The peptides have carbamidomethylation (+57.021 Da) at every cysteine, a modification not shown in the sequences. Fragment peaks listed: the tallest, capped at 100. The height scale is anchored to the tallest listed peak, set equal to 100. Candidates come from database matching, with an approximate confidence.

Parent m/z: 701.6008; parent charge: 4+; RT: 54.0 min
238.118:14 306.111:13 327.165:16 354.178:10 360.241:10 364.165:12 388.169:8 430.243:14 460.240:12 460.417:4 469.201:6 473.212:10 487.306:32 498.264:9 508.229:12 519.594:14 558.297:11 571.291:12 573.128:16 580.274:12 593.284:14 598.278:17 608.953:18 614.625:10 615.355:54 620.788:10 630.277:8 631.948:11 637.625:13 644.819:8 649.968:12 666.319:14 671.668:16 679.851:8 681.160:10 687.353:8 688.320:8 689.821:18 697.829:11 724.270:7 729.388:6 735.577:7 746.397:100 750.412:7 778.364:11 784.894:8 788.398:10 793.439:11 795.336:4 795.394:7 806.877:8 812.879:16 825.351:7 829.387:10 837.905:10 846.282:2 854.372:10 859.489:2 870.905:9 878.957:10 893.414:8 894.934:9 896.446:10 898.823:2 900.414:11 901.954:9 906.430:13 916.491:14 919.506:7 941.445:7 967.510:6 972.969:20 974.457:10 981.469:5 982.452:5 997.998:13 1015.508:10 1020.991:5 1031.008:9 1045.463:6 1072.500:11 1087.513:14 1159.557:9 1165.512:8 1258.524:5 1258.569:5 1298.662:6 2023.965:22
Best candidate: VSENLKDNTGKEAWNSNGLMQQAIR (0.90)
Modified residues: none
Formula: C117H191N37O41S
Monoisotopic mass: 2802.3719 Da
Matched intensity: 25%
Backbone bonds with an ion: 6 of 24
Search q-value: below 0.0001
Protein match: Delta-aminolevulinic acid dehydratase (SAMN05444388_108133, A0A1M5RFL4)
Peak annotations:
- 746.397: y6
- 615.355: y5
- 487.306: y4
- 972.969: b18++
- 916.491: y8
- 430.243: y7++
- 778.364: b14-NH3++
- 901.954: y16++
- 1020.991: b19-NH3++
- 859.489: y7

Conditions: The sample originates from Flavobacterium johnsoniae. The sample: medium: CYE medium. Digested with trypsin. Spectrometer: timsTOF Pro.